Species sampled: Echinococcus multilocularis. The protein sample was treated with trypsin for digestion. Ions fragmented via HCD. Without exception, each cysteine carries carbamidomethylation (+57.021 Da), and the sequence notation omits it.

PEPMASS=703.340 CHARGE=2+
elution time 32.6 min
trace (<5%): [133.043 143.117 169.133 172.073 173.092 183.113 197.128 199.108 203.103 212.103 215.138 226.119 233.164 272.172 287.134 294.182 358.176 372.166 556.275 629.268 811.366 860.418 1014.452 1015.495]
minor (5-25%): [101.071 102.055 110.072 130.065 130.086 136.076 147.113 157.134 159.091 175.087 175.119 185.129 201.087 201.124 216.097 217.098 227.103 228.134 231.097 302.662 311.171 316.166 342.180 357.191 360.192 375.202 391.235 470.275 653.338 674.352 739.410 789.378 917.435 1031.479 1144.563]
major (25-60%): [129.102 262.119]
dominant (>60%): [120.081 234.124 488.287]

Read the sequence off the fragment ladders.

The neutral mass of the precursor (m/z 703.340, 2+) is 1404.665 Da.

y ions, from the C-terminus, starting at water plus a proton (19.018):
y1 147.113: +128.095 = K
y2 294.182: +147.069 = F
y3 391.235: +97.053 = P
y4 488.287: +97.052 = P
y ion 674.352: +186.065 = possibly W, or A + D, or E + G
y ion 789.378: +115.026 = a gap consistent with D
y ion 860.418: +71.040 = A
y ion 917.435: +57.017 = G
y ion 1031.479: +114.044 = N
y ion 1144.563: +113.084 = L/I
Difference between MH+ and the last y ion: 261.11 = possibly F + N

b ladder, starting at 1.007 for a proton, read from the N-terminus:
b2 262.119: +261.112 = possibly F + N
b3 375.202: +113.083 = L/I

Reading, N- to C-terminus: [gap 261.112]LNGA[gap 115.026][gap 186.065]PPFK (unresolved stretches are given as masses). Leu and Ile weigh the same, so both are written L.

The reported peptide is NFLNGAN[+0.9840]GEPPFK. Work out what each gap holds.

NF weighs 261.111, for the gap of 261.112.
N[+0.9840] weighs 115.027, for the gap of 115.026.
GE weighs 186.064, for the gap of 186.065.
The whole peptide comes to 1404.667 Da, against 1404.665 measured.

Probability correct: 0.99
Ion assignments: {"488.287": "y4+", "234.124": "a2+", "120.081": "immonium F", "129.102": "y1-H2O+", "262.119": "b2+", "375.202": "b3+", "789.378": "y7+", "917.435": "y9+", "1031.479": "y10+", "674.352": "y6+", "391.235": "y3+", "147.113": "y1+", "470.275": "y4-H2O+", "357.191": "b3-H2O+", "1144.563": "y11+", "102.055": "immonium E", "130.086": "y1-NH3+", "227.103": "internal-EP", "342.180": "internal-PPF", "228.134": "internal-LN", "358.176": "b3-NH3+", "860.418": "y8+", "294.182": "y2+", "1014.452": "y10-NH3+", "172.073": "internal-NG", "199.108": "internal-EP-CO"}